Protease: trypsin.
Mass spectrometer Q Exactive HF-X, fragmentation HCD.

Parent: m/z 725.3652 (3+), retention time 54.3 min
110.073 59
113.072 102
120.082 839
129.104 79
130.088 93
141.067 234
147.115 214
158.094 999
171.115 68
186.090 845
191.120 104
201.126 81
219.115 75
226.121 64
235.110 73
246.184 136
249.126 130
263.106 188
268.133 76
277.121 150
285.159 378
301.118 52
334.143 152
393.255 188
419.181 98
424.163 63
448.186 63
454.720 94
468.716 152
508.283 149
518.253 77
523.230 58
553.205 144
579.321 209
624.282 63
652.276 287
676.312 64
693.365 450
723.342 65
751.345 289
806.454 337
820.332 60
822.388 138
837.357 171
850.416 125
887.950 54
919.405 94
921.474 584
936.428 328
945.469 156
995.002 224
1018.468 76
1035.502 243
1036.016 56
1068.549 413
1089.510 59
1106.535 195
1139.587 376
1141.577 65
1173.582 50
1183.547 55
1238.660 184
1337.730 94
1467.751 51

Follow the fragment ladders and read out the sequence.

Neutral mass 2173.074 Da (precursor m/z 725.3652, 3+).

Here is the y series, read from the C-terminus and starting from water plus a proton (19.018):
y1 147.115: +128.097 = K
y2 246.184: +99.069 = V
y3 393.255: +147.071 = F
y4 508.283: +115.028 = D
y5 579.321: +71.038 = A
y6 693.365: +114.044 = N
y7 806.454: +113.089 = L/I
y8 921.474: +115.020 = D
y9 1068.549: +147.075 = F
y10 1139.587: +71.038 = A
y11 1238.660: +99.073 = V
y12 1337.730: +99.070 = V
Whole peptide (MH+) minus the last y ion: 836.35 = unidentified residues

For the b series, read from the N-terminus and start from a proton (1.007):
b2 186.090: +185.083 = tentatively A + N, or G + Q, order unknown
b3 285.159: +99.069 = V
b 837.357: +552.198 = unidentified residues
b 936.428: +99.071 = V
b 1035.502: +99.074 = V
b 1106.535: +71.033 = A

These steps get as far as (185.083 Da)V(552.198 Da)VVAFDLNADFVK, leaving the gaps open. Read L as L or I.

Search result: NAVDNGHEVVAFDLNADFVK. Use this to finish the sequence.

Gap 185.083 -> NA (185.080)
Gap 552.198 -> DNGHE (552.193)
Its calculated mass is 2173.044 Da, and the precursor gives 2173.074.

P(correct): 0.99
Peak assignments: [(110.073, "immonium H"), (120.082, "immonium F"), (129.104, "y1-H2O"), (130.088, "y1-NH3"), (147.115, "y1"), (158.094, "a2"), (171.115, "int(AV)"), (186.090, "b2"), (191.120, "int(AF-CO)"), (219.115, "int(AF)"), (235.110, "int(FD-CO)"), (246.184, "y2"), (263.106, "int(FD)"), (268.133, "b3-NH3"), (285.159, "b3"), (301.118, "int(NAD)"), (334.143, "int(AFD)"), (393.255, "y3"), (419.181, "b8++"), (424.163, "int(DNGH)"), (448.186, "int(NADF)"), (468.716, "b9++"), (508.283, "y4"), (518.253, "b10++"), (579.321, "y5"), (676.312, "b13-NH3++"), (693.365, "y6"), (806.454, "y7"), (820.332, "b8-NH3"), (837.357, "b8"), (887.950, "y16++"), (919.405, "b9-NH3"), (921.474, "y8"), (936.428, "b9"), (945.469, "y17++"), (995.002, "y18++"), (1018.468, "b10-NH3"), (1035.502, "b10"), (1068.549, "y9"), (1089.510, "b11-NH3"), (1106.535, "b11"), (1139.587, "y10"), (1238.660, "y11"), (1337.730, "y12")]